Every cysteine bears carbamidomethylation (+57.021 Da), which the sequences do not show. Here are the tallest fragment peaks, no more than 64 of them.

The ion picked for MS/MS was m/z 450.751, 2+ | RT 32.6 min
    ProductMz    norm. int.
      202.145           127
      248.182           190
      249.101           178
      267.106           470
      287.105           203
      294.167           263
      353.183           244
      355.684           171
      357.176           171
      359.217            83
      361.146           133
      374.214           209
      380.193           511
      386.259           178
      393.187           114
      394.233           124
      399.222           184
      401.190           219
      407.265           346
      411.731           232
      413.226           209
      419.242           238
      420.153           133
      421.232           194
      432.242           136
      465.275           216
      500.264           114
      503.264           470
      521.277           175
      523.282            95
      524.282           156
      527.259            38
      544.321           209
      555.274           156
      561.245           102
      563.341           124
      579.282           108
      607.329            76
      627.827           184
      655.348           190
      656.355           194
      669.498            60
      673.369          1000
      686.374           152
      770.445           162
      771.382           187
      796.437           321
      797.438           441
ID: NIEHLFK (0.90)
Elemental formula: C42H65N11O11 | Monoisotopic mass: 899.4865 Da | Bonds covered: 4 of 6 | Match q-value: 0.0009 | Observed mass: 899.487 Da
Peak annotations:
407.265  y3
544.321  y4
673.369  y5
357.176  b3
607.329  b5
655.348  y5-H2O

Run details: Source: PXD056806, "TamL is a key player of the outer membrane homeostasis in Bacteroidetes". Source organism: Flavobacterium johnsoniae. The sample: medium: CYE medium. Proteins were subjected to digestion with trypsin. Which instrument? timsTOF Pro.